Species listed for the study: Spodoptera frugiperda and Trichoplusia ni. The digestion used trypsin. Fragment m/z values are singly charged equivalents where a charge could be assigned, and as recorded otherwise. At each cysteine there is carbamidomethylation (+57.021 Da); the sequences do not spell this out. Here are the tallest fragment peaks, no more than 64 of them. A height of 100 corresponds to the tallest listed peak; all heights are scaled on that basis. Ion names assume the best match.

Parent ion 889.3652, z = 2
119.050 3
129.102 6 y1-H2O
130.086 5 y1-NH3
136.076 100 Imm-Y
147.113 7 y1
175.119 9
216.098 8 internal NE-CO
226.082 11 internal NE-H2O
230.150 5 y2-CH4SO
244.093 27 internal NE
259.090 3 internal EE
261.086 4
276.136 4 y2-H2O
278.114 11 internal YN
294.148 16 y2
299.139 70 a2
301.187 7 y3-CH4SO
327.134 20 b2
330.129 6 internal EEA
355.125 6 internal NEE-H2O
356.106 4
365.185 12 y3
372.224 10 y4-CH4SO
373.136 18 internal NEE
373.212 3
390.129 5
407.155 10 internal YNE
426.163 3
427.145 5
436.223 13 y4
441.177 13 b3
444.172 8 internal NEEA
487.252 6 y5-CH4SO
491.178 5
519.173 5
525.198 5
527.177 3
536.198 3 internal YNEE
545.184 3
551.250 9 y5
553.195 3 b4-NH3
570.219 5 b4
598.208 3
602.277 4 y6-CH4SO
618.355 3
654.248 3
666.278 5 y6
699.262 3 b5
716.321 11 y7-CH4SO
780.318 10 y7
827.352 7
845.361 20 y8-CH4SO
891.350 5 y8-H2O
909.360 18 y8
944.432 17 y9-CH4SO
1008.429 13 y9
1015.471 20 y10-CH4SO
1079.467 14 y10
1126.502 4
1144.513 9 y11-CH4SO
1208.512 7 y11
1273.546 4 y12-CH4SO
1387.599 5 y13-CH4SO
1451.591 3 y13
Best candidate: YYNEEAVENDDAAM[Oxidation]K - very high
PTMs: oxidation on M14; Molecular formula: C74H108N18O31S; Precursor mass error: +0.6 ppm; Intensity explained: 89%; Bonds covered: 13 of 14; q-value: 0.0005; Residues whose order the peaks leave open: none